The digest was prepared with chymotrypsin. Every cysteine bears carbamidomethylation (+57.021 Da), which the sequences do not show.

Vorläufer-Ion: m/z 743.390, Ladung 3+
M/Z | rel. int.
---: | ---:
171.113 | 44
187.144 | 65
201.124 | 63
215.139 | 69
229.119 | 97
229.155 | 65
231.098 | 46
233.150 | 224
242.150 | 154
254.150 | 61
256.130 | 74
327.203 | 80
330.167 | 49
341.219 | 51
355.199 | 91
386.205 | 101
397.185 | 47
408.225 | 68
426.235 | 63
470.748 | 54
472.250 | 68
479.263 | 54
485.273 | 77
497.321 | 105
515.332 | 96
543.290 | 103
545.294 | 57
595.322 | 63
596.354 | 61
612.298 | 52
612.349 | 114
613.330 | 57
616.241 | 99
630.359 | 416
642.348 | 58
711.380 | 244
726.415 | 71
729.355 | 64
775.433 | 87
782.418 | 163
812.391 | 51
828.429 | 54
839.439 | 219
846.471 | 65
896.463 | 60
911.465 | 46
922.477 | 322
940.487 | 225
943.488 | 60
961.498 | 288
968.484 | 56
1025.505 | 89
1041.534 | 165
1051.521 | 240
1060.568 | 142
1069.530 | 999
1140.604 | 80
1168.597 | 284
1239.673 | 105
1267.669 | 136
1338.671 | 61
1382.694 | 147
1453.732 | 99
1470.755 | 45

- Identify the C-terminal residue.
  Leucine or isoleucine (L/I)

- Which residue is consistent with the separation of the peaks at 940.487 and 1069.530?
  The difference is 129.043, which corresponds to glutamate (E), residue mass 129.043.

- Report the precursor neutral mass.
  First m/z − 1.00728, then × 3: 2227.148 Da.

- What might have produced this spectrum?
  TPRIQDAGTEVVN(deam)AKAGAGSATL (99%)

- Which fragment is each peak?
  171.113 = a2, 201.124 = internal EV-CO, 215.139 = y2-H2O, 229.119 = internal EV, 231.098 = internal TE, 233.150 = y2, 242.150 = internal IQ, 330.167 = internal TEV, 386.205 = internal N(deam)AKA, 470.748 = b9²⁺, 472.250 = y11-H2O²⁺, 596.354 = b5, 711.380 = b6, 775.433 = y9, 782.418 = b7, 839.439 = b8, 846.471 = y10, 922.477 = b9-H2O, 940.487 = b9, 943.488 = y11-H2O, 961.498 = y11, 1041.534 = a10, 1051.521 = b10-H2O, 1060.568 = y12, 1069.530 = b10, 1140.604 = a11, 1168.597 = b11, 1239.673 = a12, 1267.669 = b12, 1382.694 = b13, 1453.732 = b14